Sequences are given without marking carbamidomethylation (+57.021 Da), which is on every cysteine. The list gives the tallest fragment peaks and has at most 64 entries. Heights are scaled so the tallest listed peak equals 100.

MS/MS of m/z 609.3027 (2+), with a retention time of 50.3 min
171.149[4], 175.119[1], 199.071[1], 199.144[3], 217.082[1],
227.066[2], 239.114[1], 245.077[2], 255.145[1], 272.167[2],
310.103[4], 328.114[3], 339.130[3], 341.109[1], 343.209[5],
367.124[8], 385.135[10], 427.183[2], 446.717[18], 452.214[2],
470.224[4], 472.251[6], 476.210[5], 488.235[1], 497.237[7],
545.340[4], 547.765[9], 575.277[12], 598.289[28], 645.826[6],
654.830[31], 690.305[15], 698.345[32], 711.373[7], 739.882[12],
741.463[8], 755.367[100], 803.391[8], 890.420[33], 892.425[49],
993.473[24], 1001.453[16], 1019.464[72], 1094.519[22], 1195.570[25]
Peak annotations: {"171.149": "a2", "175.119": "y1", "199.144": "b2", "476.210": "y4", "575.277": "y5", "690.305": "y6", "803.391": "y7", "890.420": "y8", "1001.453": "y9-H2O", "1019.464": "y9"}
Potential peptides: {"VVESLDVGQ(deam)DR": 0.95}
PTMs: deamidation on Q9; Matched intensity: 27%; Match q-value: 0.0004; Protein match: Collagen alpha-3(VI) chain (COL6A3, P12111); Location: 1054-1064; Taxon: Homo sapiens; Stretches of unproven order: G8-D10

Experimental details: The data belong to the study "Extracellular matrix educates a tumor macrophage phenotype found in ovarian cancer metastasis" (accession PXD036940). Species sampled: Homo sapiens. Sample details: clinical group: ovarian cancer metastasis; extract: ECM enrichment, urea solubilization, trypsin digest. The peptides result from digestion with trypsin. The spectra were recorded on Q Exactive.